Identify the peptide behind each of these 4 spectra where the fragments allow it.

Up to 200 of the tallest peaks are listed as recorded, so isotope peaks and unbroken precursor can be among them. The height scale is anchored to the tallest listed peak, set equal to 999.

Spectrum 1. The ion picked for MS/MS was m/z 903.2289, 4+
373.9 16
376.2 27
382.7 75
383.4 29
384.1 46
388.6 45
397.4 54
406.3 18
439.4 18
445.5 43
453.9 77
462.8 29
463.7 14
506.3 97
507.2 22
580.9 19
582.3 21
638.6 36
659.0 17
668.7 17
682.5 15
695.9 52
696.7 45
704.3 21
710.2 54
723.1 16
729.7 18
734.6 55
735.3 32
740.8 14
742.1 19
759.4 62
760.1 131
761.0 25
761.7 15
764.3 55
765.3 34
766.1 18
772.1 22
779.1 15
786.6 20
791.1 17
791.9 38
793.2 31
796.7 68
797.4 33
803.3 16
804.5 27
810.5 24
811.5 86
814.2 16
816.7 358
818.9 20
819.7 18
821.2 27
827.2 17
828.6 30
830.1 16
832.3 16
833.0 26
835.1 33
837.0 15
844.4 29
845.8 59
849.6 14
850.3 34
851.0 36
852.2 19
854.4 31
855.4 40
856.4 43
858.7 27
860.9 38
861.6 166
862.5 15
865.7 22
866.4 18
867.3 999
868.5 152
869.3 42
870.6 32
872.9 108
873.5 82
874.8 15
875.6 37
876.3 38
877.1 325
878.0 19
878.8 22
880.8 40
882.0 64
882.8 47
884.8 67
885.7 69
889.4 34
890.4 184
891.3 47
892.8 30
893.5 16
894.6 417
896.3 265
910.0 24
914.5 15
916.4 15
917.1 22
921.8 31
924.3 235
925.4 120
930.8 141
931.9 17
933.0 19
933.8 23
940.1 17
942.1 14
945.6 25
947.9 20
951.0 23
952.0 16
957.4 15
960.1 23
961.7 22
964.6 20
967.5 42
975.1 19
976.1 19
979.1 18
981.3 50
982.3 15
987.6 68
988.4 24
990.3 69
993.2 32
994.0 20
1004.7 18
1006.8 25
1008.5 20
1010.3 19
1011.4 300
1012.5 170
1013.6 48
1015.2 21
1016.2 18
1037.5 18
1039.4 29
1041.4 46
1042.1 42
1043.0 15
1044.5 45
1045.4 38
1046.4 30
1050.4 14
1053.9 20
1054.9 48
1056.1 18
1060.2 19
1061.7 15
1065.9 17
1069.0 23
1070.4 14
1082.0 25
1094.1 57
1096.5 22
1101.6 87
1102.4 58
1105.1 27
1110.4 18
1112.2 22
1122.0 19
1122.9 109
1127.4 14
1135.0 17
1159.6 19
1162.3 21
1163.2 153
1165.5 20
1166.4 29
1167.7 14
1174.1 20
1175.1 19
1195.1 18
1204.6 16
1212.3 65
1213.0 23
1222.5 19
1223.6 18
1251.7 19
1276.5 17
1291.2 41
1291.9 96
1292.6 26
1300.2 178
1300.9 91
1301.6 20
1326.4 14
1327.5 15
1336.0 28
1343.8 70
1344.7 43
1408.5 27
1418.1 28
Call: [TMT6plex]-PGPTQTLSPNGENNNDIIQDN[Deamidated]GTIIPFRK[TMT6plex] [70%]
Fragment assignments: y1 at 376.2, y5 at 889.4, y11++ at 760.1, y12++ at 816.7, y13++ at 872.9, y14++ at 930.8, y21++ at 1300.2, b2 at 384.1, b4 at 582.3, b5 at 710.2, b6 at 811.5, b7 at 924.3, b8 at 1011.4, b8++ at 506.3, y21+++ or b15-H2O++ at 867.3, y22+++ or a7 at 896.3, y17++ or b19-H2O++ at 1101.6, b7 13C at 925.4, b8 13C at 1012.5

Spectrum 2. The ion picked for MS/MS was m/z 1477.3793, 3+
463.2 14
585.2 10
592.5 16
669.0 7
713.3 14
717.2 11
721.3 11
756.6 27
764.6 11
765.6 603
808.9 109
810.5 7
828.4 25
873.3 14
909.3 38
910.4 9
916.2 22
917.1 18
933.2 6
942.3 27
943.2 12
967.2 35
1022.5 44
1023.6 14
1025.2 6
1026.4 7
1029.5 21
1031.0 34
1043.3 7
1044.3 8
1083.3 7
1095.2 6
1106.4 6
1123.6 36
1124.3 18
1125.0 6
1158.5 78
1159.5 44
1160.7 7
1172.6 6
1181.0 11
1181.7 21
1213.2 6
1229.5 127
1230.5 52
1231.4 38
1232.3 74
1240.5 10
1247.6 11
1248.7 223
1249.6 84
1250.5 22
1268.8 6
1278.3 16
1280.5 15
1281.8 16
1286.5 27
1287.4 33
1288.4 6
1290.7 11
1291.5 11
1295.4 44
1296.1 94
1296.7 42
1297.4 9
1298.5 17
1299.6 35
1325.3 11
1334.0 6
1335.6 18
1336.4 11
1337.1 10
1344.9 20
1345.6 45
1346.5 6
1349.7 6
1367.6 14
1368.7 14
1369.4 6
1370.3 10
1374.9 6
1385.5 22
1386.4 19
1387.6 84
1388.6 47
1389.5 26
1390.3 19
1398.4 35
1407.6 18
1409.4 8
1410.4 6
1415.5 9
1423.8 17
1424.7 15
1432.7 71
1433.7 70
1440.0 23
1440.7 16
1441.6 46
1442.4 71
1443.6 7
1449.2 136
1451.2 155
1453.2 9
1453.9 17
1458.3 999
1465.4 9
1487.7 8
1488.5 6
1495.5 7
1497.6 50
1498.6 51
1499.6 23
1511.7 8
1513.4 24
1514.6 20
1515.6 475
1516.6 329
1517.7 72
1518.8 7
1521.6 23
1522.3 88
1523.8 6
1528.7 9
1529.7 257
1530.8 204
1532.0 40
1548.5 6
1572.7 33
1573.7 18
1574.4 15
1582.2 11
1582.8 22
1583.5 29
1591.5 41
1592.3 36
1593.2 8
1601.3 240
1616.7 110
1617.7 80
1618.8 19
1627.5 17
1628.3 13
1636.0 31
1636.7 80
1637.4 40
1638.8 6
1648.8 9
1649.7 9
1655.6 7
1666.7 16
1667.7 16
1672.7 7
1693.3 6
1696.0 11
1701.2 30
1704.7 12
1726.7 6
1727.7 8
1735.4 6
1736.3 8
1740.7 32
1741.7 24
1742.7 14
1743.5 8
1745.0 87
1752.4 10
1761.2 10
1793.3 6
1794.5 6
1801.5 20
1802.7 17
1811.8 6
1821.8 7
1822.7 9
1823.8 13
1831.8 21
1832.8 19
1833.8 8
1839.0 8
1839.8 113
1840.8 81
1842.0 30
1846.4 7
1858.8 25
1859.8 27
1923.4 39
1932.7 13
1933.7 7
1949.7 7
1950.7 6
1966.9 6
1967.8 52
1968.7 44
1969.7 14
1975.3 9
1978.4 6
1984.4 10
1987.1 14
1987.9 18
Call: [TMT6plex]-NIQQDNSEAGTQPQVQTDGQ[Deamidated]QTSQSPPSPELTSEESK[TMT6plex] [30%]; [TMT6plex]-NIQQDNSEAGTQPQVQ[Deamidated]TDGQQTSQSPPSPELTSEESK[TMT6plex] [15%]; [TMT6plex]-NIQQDNSEAGTQPQ[Deamidated]VQTDGQQTSQSPPSPELTSEESK[TMT6plex] [15%]; [TMT6plex]-NIQQDNSEAGTQPQVQTDGQQ[Deamidated]TSQSPPSPELTSEESK[TMT6plex] [15%]
The peaks do not settle the modification site.
Fragment assignments (best match): y6 at 909.3, y7 at 1022.5, y9 at 1248.7, y11 at 1432.7, y12 at 1529.7, y12++ at 765.6, y13 at 1616.7, y13++ at 808.9, y15 at 1831.8, y17++ at 1031.0, y20++ at 1181.7, y21++ at 1232.3, y22++ at 1296.1, y23++ at 1345.6, y25++ at 1458.3, y26++ at 1522.3, y27++ at 1572.7, y28++ at 1601.3, y29++ at 1636.7, y30++ at 1701.2, y34++ at 1923.4, b5 at 828.4, b7 at 1029.5, b8 at 1158.5, b9 at 1229.5, b10 at 1286.5, b11 at 1387.6, b12 at 1515.6, b14 at 1740.7, b15 at 1839.8, b16 at 1967.8, b25++ at 1451.2, y25-H2O++ at 1449.2, b28-H2O++ at 1582.8, y31++ or y14 at 1745.0, y6 13C at 910.4, y7 13C at 1023.6, b8 13C at 1159.5, b11 13C at 1388.6, y11 13C at 1433.7, b12 13C at 1516.6, y12 13C at 1530.8, y13 13C at 1617.7, b14 13C at 1741.7, y15 13C at 1832.8, b15 13C at 1840.8, b16 13C at 1968.7

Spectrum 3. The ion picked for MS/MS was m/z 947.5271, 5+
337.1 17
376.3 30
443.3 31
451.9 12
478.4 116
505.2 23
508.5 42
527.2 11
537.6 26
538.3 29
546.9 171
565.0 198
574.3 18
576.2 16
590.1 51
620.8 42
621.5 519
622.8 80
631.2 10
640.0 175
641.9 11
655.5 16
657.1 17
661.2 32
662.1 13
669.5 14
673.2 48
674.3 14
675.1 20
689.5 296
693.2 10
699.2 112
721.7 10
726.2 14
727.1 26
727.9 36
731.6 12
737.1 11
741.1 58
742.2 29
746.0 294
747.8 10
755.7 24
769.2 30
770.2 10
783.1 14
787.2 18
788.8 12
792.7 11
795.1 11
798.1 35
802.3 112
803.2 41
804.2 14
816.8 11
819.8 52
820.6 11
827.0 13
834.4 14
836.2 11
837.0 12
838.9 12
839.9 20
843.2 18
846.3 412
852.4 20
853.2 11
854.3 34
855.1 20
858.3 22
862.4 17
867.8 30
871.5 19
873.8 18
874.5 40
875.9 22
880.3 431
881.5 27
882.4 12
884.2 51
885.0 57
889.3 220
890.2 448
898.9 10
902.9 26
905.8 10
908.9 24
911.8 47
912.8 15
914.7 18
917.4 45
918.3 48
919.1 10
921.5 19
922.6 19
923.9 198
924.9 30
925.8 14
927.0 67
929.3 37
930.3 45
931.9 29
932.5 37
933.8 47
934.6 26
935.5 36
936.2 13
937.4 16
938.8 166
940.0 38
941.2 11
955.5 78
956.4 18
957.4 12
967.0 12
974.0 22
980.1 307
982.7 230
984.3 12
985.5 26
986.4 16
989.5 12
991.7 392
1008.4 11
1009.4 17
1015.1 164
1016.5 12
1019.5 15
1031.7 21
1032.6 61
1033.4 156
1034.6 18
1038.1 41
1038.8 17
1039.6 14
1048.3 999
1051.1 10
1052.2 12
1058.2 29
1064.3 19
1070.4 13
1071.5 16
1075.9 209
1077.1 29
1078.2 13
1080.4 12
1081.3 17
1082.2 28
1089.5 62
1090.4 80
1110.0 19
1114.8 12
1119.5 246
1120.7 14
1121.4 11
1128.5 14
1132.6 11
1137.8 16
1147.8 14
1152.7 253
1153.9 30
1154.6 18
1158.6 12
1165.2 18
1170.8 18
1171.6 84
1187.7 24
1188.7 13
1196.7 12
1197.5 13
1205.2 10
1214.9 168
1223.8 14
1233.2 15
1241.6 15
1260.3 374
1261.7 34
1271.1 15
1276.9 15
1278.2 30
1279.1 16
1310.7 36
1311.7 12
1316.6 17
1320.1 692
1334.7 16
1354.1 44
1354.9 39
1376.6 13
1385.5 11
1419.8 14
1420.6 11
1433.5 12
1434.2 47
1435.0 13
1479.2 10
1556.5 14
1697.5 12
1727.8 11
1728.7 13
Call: [TMT6plex]-DK[TMT6plex]AELILPN[Deamidated]GQEVDIPISYLTSVSSLIVWHPANPAEK[TMT6plex] with an M+1 precursor [85%]; [TMT6plex]-DK[TMT6plex]AELILPNGQ[Deamidated]EVDIPISYLTSVSSLIVWHPANPAEK[TMT6plex] with an M+1 precursor [5%]
Mods: a TMT 6/10/11-plex tag on the N-terminus, a TMT 6/10/11-plex tag on K2, deamidation on N9 and a TMT 6/10/11-plex tag on K37
Order not shown by the fragments: D1-I6, P8-D14, P16-I17, T21-S24, P31-A35
Fragment assignments (best match): y1 at 376.3, y2 at 505.2, y7 at 955.5, y7++ at 478.4, y8++ at 546.9, y9++ at 640.0, y10++ at 689.5, y11++ at 746.0, y12++ at 802.3, y13++ at 846.3, y17++ at 1033.4, y19++ at 1171.6, y20++ at 1214.9, y22++ at 1320.1, y22+++ at 880.3, b6++ at 565.0, b7++ at 621.5, b14++ at 991.7, b15++ at 1048.3, b19++ at 1278.2, b30+++ at 1260.3, y9-NH3 at 1261.7, y16++ or b14-H2O++ at 982.7, y7 13C at 956.4

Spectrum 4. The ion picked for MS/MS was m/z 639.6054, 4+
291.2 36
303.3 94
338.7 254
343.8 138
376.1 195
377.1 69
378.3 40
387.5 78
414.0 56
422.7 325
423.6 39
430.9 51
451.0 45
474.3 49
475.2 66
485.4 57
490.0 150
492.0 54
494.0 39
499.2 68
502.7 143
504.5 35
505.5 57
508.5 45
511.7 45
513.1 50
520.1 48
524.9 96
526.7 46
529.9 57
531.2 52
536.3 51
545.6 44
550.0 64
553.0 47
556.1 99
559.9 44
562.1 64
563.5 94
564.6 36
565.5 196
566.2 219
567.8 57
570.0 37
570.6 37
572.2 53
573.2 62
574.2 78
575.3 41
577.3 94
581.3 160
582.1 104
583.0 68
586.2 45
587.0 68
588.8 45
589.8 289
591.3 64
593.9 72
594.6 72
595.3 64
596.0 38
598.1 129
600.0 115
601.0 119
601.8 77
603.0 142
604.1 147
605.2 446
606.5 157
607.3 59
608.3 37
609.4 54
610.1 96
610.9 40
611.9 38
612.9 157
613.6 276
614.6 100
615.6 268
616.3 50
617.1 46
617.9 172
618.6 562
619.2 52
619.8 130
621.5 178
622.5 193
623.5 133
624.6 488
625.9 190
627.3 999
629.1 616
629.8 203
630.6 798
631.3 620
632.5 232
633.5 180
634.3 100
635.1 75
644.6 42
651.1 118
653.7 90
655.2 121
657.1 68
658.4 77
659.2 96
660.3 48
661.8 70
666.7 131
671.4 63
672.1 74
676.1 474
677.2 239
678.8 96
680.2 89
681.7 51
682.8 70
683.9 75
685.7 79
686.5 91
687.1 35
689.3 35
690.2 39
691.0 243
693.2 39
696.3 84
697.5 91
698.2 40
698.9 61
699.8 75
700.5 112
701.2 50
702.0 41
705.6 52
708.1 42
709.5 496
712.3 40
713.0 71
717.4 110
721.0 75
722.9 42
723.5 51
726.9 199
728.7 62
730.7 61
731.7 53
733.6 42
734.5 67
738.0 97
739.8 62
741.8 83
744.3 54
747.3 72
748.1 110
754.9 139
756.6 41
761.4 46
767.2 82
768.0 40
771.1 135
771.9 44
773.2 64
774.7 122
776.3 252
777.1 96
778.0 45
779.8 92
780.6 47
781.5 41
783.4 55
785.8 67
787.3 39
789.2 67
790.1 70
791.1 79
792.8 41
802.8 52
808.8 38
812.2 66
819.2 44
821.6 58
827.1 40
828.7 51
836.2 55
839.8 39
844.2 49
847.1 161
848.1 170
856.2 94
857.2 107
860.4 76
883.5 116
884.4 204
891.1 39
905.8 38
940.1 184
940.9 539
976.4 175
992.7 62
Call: [TMT6plex]-QTISNAC[Carbamidomethyl]GTIGLIHAIAN[Deamidated]NK[TMT6plex] [75%]; [TMT6plex]-QTISNAC[Carbamidomethyl]GTIGLIHAIANN[Deamidated]K[TMT6plex] [25%]
The peaks do not settle the modification site.
Fragment assignments (best match): y1 at 376.1, y2 at 490.0, y3 at 605.2, y4 at 676.1, y6 at 860.4, y11++ at 697.5, y12++ at 748.1, y13++ at 776.3, b6++ at 422.7, b11++ at 666.7, b13++ at 779.8, b16++ at 940.9, b4 or y4-NH3 at 659.2, y1 13C at 377.1, y4 13C at 677.2

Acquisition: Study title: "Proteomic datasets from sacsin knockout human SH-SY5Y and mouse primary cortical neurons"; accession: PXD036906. Sample species: Mus musculus. The protein sample was treated with trypsin for digestion. Fragmentation used: CID. Fragment tolerance: 0.5 m/z.